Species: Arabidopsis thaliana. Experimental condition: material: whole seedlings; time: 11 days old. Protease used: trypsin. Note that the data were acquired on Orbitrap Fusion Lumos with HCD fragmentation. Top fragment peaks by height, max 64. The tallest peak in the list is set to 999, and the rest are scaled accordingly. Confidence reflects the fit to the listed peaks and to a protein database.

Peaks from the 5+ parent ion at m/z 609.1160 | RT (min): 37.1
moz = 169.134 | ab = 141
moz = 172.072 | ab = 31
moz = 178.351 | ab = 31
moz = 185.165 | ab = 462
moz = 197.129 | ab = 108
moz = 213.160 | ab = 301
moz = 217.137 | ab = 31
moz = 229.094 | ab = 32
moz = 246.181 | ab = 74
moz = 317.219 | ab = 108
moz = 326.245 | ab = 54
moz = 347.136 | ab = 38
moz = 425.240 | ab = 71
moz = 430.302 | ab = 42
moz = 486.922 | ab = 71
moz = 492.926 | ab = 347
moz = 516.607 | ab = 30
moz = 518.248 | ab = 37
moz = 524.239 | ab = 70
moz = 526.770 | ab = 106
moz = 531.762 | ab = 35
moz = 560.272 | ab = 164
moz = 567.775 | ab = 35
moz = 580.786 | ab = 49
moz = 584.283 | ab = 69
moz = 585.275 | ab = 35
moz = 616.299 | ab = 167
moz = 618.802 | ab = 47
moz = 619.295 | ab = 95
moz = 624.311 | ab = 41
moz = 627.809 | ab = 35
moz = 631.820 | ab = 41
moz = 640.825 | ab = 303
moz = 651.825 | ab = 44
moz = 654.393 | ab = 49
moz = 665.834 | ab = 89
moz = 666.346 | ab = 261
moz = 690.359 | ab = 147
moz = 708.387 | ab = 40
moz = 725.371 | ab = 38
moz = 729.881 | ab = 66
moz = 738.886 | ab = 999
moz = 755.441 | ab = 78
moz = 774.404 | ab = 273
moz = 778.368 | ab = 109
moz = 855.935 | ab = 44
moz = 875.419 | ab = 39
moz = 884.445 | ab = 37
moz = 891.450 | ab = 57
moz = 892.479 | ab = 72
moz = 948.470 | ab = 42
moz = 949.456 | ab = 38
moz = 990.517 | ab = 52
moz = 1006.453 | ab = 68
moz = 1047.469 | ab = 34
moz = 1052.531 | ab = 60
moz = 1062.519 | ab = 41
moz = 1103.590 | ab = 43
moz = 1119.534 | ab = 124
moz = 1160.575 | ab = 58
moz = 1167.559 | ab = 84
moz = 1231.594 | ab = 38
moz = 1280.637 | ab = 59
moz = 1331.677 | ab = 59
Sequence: VIIMNHPGQIGNGYAPVLDC[Carbamidomethyl]HTSHIAVK (99%)
Elemental formula: C134H213N39O38S2
Intensity explained: 70%
Bonds covered: 17 of 27
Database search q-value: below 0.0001
Ion assignments:
ion	m/z
y_2	246.181
y_3	317.219
y_4	430.302
y_6	654.393
y_7	755.441
y_9	1052.531
y_9^2+	526.770
y_10	1167.559
y_10^2+	584.283
y_11	1280.637
y_11^2+	640.825
y_12^2+	690.359
y_13^2+	738.886
y_13^3+	492.926
y_14^2+	774.404
y_14^3+	516.607
y_15^2+	855.935
y_16^2+	884.445
b_2	213.160
b_3	326.245
b_6	708.387
b_9	990.517
b_13^2+	666.346
y_11-18^2+	631.820
y_13-18^2+	729.881
a_2	185.165
int(PV-28)	169.134
int(GN)	172.072
int(PV)	197.129
int(GNG)	229.094
int(PVLD)	425.240